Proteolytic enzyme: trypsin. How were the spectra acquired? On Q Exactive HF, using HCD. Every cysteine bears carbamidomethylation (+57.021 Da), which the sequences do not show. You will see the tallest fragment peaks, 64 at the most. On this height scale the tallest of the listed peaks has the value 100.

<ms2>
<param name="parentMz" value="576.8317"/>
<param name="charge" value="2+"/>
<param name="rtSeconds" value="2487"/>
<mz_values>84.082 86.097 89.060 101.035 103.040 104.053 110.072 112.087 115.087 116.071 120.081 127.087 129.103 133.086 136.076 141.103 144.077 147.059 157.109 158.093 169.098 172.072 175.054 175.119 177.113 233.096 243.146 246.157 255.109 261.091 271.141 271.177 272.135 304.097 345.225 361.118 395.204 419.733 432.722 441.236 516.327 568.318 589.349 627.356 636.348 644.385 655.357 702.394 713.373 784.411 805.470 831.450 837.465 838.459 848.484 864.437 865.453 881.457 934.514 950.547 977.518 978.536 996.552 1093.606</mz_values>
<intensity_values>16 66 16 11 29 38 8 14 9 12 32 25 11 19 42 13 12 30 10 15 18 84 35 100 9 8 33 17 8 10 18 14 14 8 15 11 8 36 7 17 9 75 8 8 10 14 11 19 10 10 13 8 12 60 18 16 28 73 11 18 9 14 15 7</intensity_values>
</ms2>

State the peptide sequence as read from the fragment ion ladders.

The precursor, m/z 576.8317 with charge state 2+, has neutral mass 1151.649 Da.

y series, reading in from the C-terminus, initial value water plus a proton (19.018):
y1 175.119: +156.101 = R
y? 655.357: +480.238 = an unresolved gap
y? 996.552: +341.195 = an unresolved gap
Final y -> MH+: 156.10 = R

From the N-terminus, the b series, with one proton (1.007) as its origin:
b2 272.135: +271.128 = a mass that would fit D + R
b? 702.394: +430.259 = an unresolved gap
b? 865.453: +163.059 = Y
b? 978.536: +113.083 = L/I
The last b ion falls 156.11 short of MH+ minus water, which corresponds to R

The complement of y 996.552 lies 115.02 from b 272.135: D
The complement of y 655.357 lies 226.17 from b 272.135: possibly L/I + L/I
The complement of y 655.357 lies 204.09 from b 702.394: a mass that would fit F + G

Reading, N- to C-terminus: RD[226.17][204.09]YLR (unresolved stretches are given as masses). L stands for leucine or isoleucine, which have the same mass.

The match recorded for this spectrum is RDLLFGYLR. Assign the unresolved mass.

LL weighs 226.168, for the gap of 226.17.
FG weighs 204.090, for the gap of 204.09.
Calculated mass 1151.645 Da; observed 1151.649 Da.

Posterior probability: 99%
Fragment assignments:
* 86.097 = immonium L/I
* 112.087 = immonium R-NH3
* 120.081 = immonium F
* 136.076 = immonium Y
* 157.109 = y1-H2O
* 158.093 = y1-NH3
* 175.119 = y1
* 255.109 = b2-NH3
* 271.177 = y2-NH3
* 272.135 = b2
* 568.318 = prec-NH3^2
* 627.356 = b5-H2O
* 655.357 = y5
* 702.394 = b6
* 837.465 = a7
* 865.453 = b7
* 950.547 = a8
* 978.536 = b8
* 996.552 = y8